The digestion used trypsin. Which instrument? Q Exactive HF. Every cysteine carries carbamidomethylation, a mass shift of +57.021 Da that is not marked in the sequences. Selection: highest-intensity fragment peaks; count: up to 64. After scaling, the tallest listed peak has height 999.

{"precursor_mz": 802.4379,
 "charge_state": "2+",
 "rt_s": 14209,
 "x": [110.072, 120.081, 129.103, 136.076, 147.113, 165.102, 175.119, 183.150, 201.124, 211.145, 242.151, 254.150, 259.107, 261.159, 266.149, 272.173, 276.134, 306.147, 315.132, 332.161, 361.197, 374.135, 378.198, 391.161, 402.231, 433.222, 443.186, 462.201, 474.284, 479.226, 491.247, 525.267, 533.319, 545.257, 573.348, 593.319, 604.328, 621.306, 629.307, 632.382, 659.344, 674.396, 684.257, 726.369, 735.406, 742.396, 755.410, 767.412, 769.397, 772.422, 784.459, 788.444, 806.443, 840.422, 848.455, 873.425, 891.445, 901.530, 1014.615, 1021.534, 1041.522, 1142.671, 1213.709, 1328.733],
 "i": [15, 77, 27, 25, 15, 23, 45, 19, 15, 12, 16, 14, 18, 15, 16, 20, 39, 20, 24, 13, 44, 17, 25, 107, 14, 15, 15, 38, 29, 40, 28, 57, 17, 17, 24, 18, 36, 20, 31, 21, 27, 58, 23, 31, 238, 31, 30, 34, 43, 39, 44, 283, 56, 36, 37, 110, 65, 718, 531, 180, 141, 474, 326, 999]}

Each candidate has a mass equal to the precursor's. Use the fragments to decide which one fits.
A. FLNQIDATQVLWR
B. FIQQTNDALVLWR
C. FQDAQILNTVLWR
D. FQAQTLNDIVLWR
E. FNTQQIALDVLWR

C
b and y ions that find a matching peak: 5 for A, 5 for B, 14 for C, 6 for D and 4 for E.

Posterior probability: 99%
Annotated peaks:
immonium F	120.081
y1	175.119
internal TV	201.124
internal QI	242.151
b2-NH3	259.107
b2	276.134
internal QDA	315.132
y2	361.197
b3-NH3	374.135
b3	391.161
b4	462.201
y3	474.284
y4	573.348
y5	674.396
y6	788.444
y7	901.530
y8	1014.615
y9	1142.671
y10	1213.709
y11	1328.733
Likely interfering peptide: EPPAPFSFPAVGGGAGGTAPLFSSGK (3+), giving y1 147.113, y4 378.198, y5 525.267, y7 735.406, y8 806.443, y11 1021.534